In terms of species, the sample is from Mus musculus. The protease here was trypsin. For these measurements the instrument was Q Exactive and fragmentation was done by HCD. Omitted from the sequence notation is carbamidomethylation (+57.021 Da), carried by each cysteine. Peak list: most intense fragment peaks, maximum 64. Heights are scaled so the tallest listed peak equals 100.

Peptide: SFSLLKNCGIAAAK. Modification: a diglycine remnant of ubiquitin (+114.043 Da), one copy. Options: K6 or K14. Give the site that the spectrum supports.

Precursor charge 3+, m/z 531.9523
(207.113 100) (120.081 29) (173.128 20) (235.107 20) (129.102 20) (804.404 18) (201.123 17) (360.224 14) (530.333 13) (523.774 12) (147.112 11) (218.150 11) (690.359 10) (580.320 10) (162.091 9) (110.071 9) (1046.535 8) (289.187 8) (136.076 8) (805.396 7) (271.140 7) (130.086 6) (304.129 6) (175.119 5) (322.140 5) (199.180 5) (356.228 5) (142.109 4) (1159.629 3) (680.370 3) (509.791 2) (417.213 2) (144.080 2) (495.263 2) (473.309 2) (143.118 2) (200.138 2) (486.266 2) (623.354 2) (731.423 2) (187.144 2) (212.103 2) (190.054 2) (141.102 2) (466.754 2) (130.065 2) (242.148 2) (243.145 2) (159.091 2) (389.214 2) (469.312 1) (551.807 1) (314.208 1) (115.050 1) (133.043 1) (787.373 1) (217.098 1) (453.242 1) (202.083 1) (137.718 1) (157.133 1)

The modified residue is K6: SFSLLK[+114.0429]NCGIAAAK. K6, not K14, is consistent with y1 at 147.112, y4 at 360.224 and y6 at 530.333.

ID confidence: very high
Peak identities: 120.081 [immonium F]; 129.102 [y1-H2O]; 130.086 [y1-NH3]; 133.043 [immonium C(cam)]; 147.112 [y1]; 200.138 [y2-H2O]; 201.123 [y2-NH3]; 207.113 [a2]; 217.098 [b2-H2O]; 218.150 [y2]; 235.107 [b2]; 242.148 [GIA internal]; 289.187 [y3]; 304.129 [b3-H2O]; 314.208 [SLL internal]; 322.140 [b3]; 356.228 [LK[+114.0429] internal]; 360.224 [y4]; 417.213 [b4-H2O]; 469.312 [LLK[+114.0429] internal]; 473.309 [y5]; 523.774 [y9++]; 530.333 [y6]; 580.320 [y10++]; 680.370 [y12++]; 690.359 [y7]; 787.373 [y8-NH3]; 804.404 [y8]; 1046.535 [y9]; 1159.629 [y10]